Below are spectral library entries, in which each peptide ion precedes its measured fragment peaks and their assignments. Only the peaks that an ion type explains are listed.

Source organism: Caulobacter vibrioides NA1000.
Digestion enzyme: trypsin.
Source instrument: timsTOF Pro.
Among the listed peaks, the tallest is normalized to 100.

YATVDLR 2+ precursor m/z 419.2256
201.121, int 1.6 <int(TV)>
235.107, int 1.3 <b2>
271.174, int 6.0 <y2-NH3>
288.200, int 51.1 <y2>
316.147, int 6.0 <int(TVD)>
336.153, int 2.5 <b3>
386.203, int 8.8 <y3-NH3>
387.189, int 2.4 <int(ATVD)>
403.228, int 24.6 <y3>
502.296, int 24.9 <y4>
585.341, int 1.8 <y5-H2O>
586.317, int 2.5 <y5-NH3>
603.343, int 100.0 <y5>
656.372, int 26.6 <y6-H2O>
674.383, int 74.8 <y6>
Match confidence: high

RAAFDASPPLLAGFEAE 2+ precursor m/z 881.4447
219.096, int 8.3 <y2>
348.143, int 17.7 <y3>
405.174, int 30.2 <int(AAFD)>
408.705, int 10.1 <b8 2+>
552.232, int 28.7 <y5>
570.314, int 25.0 <b11 2+>
605.825, int 9.3 <b12 2+>
623.267, int 50.8 <y6>
632.315, int 11.6 <b6>
634.342, int 27.7 <b13 2+>
719.350, int 100.0 <b7>
736.351, int 9.3 <y7>
763.898, int 10.6 <b15-NH3 2+>
1139.620, int 22.2 <b11>
1210.664, int 9.9 <b12>
1211.661, int 10.1 <b12 M+1>
1267.674, int 11.4 <b13>
1543.798, int 60.9 <b15>
1614.826, int 38.7 <b16>
Match confidence: high

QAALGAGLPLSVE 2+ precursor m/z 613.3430
247.125, int 9.2 <y2>
254.110, int 4.5 <b3-NH3>
271.140, int 6.4 <b3>
298.175, int 11.1 <int(PLS)>
381.248, int 5.6 <int(GLPL)>
424.216, int 8.6 <b5-NH3>
441.244, int 14.7 <b5>
512.281, int 5.6 <b6>
526.287, int 12.9 <y5-H2O>
544.297, int 43.4 <y5>
551.288, int 20.3 <b7-H2O>
569.303, int 14.6 <b7>
654.394, int 18.0 <a8>
664.374, int 28.3 <b8-H2O>
665.357, int 11.1 <b8-NH3>
682.387, int 100.0 <b8>
892.529, int 9.0 <b10>
961.549, int 7.9 <b11-H2O>
979.560, int 15.8 <b11>
Match confidence: high